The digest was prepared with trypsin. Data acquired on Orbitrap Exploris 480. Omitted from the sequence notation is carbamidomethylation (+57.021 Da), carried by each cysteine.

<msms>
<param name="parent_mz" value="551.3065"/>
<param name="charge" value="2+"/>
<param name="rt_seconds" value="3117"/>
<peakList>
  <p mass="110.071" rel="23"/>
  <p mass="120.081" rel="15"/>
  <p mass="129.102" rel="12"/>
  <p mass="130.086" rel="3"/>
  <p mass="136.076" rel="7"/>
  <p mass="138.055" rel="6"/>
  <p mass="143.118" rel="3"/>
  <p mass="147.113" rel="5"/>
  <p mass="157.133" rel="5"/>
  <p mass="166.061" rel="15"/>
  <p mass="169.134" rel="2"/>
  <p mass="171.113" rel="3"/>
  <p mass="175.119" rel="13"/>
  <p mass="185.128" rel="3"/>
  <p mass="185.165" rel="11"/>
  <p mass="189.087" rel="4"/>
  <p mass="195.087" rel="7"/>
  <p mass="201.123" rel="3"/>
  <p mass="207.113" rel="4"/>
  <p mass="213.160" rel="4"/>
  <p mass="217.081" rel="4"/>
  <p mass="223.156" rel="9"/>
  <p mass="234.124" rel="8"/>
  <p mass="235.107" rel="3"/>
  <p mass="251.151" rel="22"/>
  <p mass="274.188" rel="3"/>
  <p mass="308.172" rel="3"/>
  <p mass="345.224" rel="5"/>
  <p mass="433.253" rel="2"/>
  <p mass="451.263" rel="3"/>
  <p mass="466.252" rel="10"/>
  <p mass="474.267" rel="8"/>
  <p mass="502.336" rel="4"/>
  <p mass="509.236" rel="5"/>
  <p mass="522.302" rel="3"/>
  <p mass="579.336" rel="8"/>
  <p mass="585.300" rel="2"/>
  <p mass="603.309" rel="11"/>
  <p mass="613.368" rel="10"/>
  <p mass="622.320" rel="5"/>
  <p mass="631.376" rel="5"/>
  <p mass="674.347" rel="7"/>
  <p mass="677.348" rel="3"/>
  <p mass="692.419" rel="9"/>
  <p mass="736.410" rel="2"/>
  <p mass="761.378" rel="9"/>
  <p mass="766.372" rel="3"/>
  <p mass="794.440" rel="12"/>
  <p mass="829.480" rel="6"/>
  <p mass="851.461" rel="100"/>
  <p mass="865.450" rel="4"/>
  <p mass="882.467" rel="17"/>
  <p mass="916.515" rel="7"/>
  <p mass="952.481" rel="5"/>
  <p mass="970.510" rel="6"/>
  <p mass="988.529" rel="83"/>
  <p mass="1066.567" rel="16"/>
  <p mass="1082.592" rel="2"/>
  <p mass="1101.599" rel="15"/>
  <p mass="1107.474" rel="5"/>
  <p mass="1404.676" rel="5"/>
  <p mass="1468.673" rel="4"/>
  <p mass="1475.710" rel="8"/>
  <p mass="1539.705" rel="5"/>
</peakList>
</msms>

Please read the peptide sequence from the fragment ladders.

For the precursor at m/z 551.3065 in charge state 2+, the neutral mass is 1100.598 Da.

y series, C-terminal end first, starting from the mass of water plus a proton (19.018):
y1 175.119: +156.101 = R
y? 502.336: +327.217 = a stretch that the mass alone does not identify
y? 631.376: +129.040 = E
y? 794.440: +163.064 = Y
y? 851.461: +57.021 = G
y? 988.529: +137.068 = H
Spacing between the final y ion and MH+: 113.08 = L/I

b ladder, read from the N-terminal end, beginning with a proton (1.007):
b2 251.151: +250.144 = a gap that could be H + L/I
b3 308.172: +57.021 = G

Together the steps give LHGYE[327.217]R, with each open stretch written as its mass. Read L as L or I.

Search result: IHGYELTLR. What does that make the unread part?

327.217 Da is LTL, whose residues add up to 327.216.
Peptide mass: 1100.598 Da (calculated).

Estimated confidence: 99%
Peak assignments:
- H immonium, 110.071
- Y immonium, 136.076
- y1, 175.119
- internal-HG, 195.087
- a2, 223.156
- b2, 251.151
- b3, 308.172
- y4, 502.336
- y5-H2O, 613.368
- y5, 631.376
- y6, 794.440
- y7, 851.461
- y8-H2O, 970.510
- y8, 988.529
- precursor, 1101.599